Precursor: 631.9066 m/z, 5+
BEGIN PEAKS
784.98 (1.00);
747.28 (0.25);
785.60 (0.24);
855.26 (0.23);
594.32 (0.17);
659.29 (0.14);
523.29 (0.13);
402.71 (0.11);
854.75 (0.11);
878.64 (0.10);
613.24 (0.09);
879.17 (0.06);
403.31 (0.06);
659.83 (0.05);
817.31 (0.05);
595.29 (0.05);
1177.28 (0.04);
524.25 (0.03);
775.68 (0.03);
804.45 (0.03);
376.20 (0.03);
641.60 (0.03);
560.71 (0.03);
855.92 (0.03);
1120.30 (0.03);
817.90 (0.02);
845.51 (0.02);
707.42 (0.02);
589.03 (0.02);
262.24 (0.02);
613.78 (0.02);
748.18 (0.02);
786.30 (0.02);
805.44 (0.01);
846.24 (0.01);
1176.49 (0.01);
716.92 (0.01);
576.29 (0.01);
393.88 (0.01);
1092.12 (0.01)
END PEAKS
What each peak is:
376.20	y(3) +TQK
523.29	y(4) +F
262.24	y(4) 2+
594.32	y(5) +A
707.42	y(6) +L
804.45	y(7) +P
402.71	y(7) 2+
1120.30	b(20) 2+
747.28	b(20) 3+
784.98	b(21) 3+ +L
854.75	b(23) 3+ +PL
878.64	b(24) 3+ +A
524.25	y(4) iso1
595.29	y(5) iso1
805.44	y(7) iso1
Candidate peptides:
1) VAAEDWKKGETFSC[+45.9877]M[+15.9949]VGHEALPLAFTQK - good, 85%

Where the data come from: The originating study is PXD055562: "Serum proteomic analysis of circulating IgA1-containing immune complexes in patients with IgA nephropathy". The origin of the sample is Homo sapiens. Digest: trypsin. Data were collected on LTQ Orbitrap Velos. Fragment tolerance: 0.5 m/z.